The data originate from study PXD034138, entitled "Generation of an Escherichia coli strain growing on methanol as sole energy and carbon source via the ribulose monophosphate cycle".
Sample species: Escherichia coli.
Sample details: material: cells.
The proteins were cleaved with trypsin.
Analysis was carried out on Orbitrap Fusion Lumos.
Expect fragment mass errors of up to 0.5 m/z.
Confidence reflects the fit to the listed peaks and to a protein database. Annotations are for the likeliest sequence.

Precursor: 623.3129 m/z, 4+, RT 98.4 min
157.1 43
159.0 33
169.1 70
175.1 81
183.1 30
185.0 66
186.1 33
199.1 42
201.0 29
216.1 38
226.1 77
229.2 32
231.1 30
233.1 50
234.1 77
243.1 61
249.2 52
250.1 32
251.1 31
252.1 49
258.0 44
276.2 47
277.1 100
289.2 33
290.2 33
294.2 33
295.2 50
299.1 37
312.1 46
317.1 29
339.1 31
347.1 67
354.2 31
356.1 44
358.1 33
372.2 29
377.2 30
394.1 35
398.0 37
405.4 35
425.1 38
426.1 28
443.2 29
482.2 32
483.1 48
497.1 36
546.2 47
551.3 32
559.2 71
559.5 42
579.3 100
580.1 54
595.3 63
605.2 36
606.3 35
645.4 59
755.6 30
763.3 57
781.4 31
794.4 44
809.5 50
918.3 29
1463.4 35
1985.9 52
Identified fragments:
- 317.1: y3
- 546.2: y5
- 645.4: y6
- 579.3: y11^2+
- 443.2: y13^3+
- 763.3: y15^2+
- 394.1: b3
- 483.1: b8^2+
- 299.1: y3-H2O
- 377.2: b3-NH3
Putative IDs:
#1 YDDAC(cam)DPKQAVAVANKVVNDGIK 90%
Molecular formula: C106H172N30O37S
Calculated monoisotopic mass: 2489.2220 Da
Precursor mass error: +0.2 ppm
Matched intensity: 16%
Bond coverage: 7 of 22
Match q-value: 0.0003
Residues the ladder does not order: Y1-D3, A4-K8, Q9-A10, V11-A12, V13-V17, N19-D20, G21-K23